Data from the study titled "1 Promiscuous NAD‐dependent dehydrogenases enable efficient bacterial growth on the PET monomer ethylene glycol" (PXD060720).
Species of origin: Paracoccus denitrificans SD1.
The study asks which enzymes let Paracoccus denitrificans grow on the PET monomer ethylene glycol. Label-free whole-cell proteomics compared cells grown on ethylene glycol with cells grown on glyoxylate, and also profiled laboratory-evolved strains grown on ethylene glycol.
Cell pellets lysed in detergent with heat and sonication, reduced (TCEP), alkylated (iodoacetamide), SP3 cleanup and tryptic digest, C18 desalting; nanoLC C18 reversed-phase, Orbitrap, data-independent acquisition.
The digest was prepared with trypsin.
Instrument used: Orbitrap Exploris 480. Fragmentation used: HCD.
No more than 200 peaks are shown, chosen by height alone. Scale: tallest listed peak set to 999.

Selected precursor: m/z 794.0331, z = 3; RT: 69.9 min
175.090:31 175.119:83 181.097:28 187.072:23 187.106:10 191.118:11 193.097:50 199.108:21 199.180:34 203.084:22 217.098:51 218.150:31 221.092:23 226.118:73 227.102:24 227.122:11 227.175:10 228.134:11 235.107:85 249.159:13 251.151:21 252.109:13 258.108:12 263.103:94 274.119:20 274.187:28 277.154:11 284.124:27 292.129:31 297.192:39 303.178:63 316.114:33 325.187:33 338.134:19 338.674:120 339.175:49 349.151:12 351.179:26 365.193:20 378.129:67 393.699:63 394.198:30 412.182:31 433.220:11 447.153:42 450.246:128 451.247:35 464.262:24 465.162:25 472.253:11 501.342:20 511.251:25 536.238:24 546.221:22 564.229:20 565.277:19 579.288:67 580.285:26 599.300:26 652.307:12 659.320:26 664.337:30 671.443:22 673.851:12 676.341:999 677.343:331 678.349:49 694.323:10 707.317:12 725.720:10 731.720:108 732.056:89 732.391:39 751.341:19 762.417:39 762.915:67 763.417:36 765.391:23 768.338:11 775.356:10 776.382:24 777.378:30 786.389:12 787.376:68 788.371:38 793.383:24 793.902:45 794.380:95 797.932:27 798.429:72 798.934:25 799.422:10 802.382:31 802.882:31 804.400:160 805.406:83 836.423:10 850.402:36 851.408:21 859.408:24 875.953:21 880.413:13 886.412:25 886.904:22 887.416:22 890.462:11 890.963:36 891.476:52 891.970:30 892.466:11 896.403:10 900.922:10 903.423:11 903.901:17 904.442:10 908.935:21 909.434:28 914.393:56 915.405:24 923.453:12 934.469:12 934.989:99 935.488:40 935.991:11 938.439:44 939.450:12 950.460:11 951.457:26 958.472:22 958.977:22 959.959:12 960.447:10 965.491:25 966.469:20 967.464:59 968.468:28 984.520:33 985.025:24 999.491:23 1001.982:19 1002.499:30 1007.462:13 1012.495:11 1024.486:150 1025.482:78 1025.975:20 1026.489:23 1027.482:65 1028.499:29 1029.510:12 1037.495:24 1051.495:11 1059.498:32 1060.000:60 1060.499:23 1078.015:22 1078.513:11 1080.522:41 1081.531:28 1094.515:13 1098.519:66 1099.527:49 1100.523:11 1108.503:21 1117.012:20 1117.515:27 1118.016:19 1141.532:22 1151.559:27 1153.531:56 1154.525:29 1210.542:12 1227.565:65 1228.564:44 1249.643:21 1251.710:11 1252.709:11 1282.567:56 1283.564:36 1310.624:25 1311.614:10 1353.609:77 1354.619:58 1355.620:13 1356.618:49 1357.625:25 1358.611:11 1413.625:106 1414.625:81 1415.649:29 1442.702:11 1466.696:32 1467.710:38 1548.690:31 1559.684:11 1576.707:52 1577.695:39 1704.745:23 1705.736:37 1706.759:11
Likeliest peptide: FDDSVVNHLAEEGYQPEFGAR (confidence 99%)
Calculated mass: 2379.0768 Da
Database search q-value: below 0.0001
From protein: ATPase AAA-2 domain protein (Pden_4012, A1B984)
Position in protein: 826-846
Precursor neutral mass: 2379.077 Da
Matched peaks: y6 (676.341), y6 iso1 (677.343), y7 (804.400), y9 (1024.486), y4 (450.246), y6++ (338.674), b13 (1413.625), b2 (263.103), a2 (235.107), y1 (175.119), y7 iso1 (805.406), b13 iso1 (1414.625), y9 iso1 (1025.482), y12 (1353.609), internal-QP (226.118), y7-NH3 (787.376), y5 (579.288), b3 (378.129), b10 (1098.519), b11 (1227.565), b9 (1027.482), y3 (303.178), y7-H2O++ (393.699), y19++ iso1 (1060.000), y8 (967.464), y12 iso1 (1354.619), b8 (914.393), y11 (1282.567), y10 (1153.531), internal-GY-CO (193.097), y6 iso2 (678.349), b12 (1356.618), y6++ iso1 (339.175), b10 iso1 (1099.527), b11 iso1 (1228.564), b4-H2O (447.153), y13 iso1 (1467.710), b15 iso1 (1705.736), y11 iso1 (1283.564), y15-H2O++ (850.402), y4 iso1 (451.247), internal-EEG (316.114), y19++ (1059.498), y13 (1466.696), y14++ iso1 (802.882), y14++ (802.382), internal-YQ (292.129), y7-H2O++ iso1 (394.198), y10 iso1 (1154.525), y16++ iso1 (909.434), y8 iso1 (968.468), y20++ iso1 (1117.515), y6-NH3 (659.320), internal-VNH (351.179), a8 (886.412), b12 iso1 (1357.625), b4 (465.162), internal-PE (227.102), internal-VNHL (464.262), y15++ (859.408), a5 (536.238), b15 (1704.745), a9 (999.491), y19++ iso2 (1060.499), internal-EG (187.072), internal-GY (221.092), y9 iso2 (1026.489), b5-H2O (546.221), y17++ iso1 (958.977), y17++ (958.472), a8 iso1 (887.416), internal-PE-CO (199.108), y16++ (908.935), internal-HL (251.151), y20-NH3++ (1108.503), y20++ (1117.012), b5 (564.229), internal-NHL (365.193), y18++ (1001.982), y20++ iso2 (1118.016), internal-NH (252.109), y12 iso2 (1355.620), y9-NH3 (1007.462), internal-GYQ (349.151), y7-H2O (786.389), b13++ (707.317), b11-NH3 (1210.542), b10 iso2 (1100.523), internal-QP iso1 (227.122), y4-NH3 (433.220), internal-SV (187.106)